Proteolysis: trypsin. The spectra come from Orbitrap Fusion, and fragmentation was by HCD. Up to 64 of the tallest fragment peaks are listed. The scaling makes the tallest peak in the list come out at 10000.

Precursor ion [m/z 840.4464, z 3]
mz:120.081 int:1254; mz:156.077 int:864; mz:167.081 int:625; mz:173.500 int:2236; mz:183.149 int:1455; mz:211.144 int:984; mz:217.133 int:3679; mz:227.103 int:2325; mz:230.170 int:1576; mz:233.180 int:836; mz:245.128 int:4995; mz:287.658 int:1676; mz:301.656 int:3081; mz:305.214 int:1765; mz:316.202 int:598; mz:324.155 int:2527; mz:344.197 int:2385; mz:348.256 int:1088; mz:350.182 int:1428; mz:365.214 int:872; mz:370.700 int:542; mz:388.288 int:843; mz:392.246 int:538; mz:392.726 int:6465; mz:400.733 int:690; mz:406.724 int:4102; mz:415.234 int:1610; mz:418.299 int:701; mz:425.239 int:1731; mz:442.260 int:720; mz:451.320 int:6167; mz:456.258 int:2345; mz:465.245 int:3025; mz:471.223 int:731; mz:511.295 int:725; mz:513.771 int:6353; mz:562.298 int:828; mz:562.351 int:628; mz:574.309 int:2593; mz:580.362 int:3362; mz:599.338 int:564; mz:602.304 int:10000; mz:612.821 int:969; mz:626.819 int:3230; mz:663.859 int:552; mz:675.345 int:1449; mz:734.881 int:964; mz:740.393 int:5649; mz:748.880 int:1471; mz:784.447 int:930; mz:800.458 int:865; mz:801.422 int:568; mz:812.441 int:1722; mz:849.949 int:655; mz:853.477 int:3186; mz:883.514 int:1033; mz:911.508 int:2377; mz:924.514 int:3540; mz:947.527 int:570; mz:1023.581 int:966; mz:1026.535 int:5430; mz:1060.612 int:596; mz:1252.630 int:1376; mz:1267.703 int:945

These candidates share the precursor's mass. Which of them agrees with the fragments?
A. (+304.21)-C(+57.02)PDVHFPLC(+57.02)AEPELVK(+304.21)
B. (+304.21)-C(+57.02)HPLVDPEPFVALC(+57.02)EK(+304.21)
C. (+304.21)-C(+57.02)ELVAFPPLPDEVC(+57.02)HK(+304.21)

Answer B: (+304.21)-C(+57.02)HPLVDPEPFVALC(+57.02)EK(+304.21). Matches among the b and y ions: 3 for A, 23 for B and 2 for C.

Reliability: confident, 99%
Peaks accounted for: F immonium (120.081), PL-CO internal (183.149), PL internal (211.144), PF-CO internal (217.133), PE internal (227.103), PF internal (245.128), b2^2+ (301.656), intact tag (305.214), PEP internal (324.155), PFV internal (344.197), b3^2+ (350.182), y3^2+ (370.700), b4^2+ (406.724), PFVA internal (415.234), PLVD internal (425.239), y1 (451.320), b5^2+ (456.258), b1 (465.245), PEPF internal (471.223), b6^2+ (513.771), b7^2+ (562.298), y2-H2O (562.351), a2 (574.309), y2 (580.362), b2 (602.304), b8^2+ (626.819), b9^2+ (675.345), y3 (740.393), b10^2+ (748.880), a4 (784.447), b4 (812.441), y4 (853.477), a5 (883.514), b5 (911.508), y5 (924.514), y6 (1023.581), b6 (1026.535), b8 (1252.630), y8 (1267.703)